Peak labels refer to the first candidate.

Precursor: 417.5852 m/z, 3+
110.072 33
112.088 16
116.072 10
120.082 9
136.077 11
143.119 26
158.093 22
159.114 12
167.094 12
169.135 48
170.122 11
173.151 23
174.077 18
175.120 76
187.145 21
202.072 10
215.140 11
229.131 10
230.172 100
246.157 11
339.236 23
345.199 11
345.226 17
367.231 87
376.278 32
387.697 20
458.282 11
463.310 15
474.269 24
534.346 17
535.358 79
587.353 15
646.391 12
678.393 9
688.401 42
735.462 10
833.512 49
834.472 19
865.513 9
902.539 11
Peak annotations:
110.07 → immonium H
112.09 → immonium R-NH3
158.09 → y1-NH3
175.12 → y1
187.15 → internal TI-CO
215.14 → internal TI
229.13 → y2-NH3
230.17 → whole tag
246.16 → y2
339.24 → a1
345.23 → y3
367.23 → b1
474.27 → y4
535.36 → a3
587.35 → y5
646.39 → b4-H2O
688.40 → y6
What it could be:
1. (tmt)-HPVTIEVAR | 99%
PTMs: a TMT 6/10/11-plex tag on the N-terminus
Chemical formula: C53[13C]4H96N15[15N]O15
Calculated monoisotopic mass: 1249.7346 Da
Matched intensity: 60%
Cleavages seen: 7 of 8
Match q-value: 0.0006
Source protein: DEAD-box ATP-dependent RNA helicase RhpA (rhlE2, Q0K875)
Location: 243-251
Species: Cupriavidus necator
Order not shown by the fragments: P2-V3

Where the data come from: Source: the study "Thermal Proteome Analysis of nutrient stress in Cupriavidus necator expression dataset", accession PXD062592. The sample comes from Cupriavidus necator H16. The digesting enzyme was trypsin. MS instrument: Q Exactive. The peak lists were processed by MaxQuant, which moves fragments of known charge to their 1+ m/z.